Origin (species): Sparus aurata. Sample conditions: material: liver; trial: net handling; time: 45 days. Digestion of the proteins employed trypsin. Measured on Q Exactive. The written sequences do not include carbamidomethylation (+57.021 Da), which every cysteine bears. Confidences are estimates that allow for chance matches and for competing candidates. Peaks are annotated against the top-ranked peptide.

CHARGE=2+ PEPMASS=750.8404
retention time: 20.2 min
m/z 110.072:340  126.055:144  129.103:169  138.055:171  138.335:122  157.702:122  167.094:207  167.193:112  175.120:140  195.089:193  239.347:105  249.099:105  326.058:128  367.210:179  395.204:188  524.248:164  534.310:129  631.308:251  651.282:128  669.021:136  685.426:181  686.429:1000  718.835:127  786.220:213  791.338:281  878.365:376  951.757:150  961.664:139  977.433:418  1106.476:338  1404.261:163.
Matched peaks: [(175.12, "y1 +R"), (631.31, "y5"), (791.34, "y6 +C"), (878.37, "y7 +S"), (977.43, "y8 +V"), (1106.48, "y9 +E"), (395.20, "b4"), (524.25, "b5 +E"), (367.21, "a4"), (110.07, "imm(H)")]
What it could be:
* TVGHEVSCPEETR	confident
PTMs: only the fixed ones; Molecular formula: C60H97N19O24S; Calculated monoisotopic mass: 1499.6675 Da; Explained intensity: 40%; Cleavages seen: 6 of 12; Organism: Sparus aurata; Precursor neutral mass: 1499.666 Da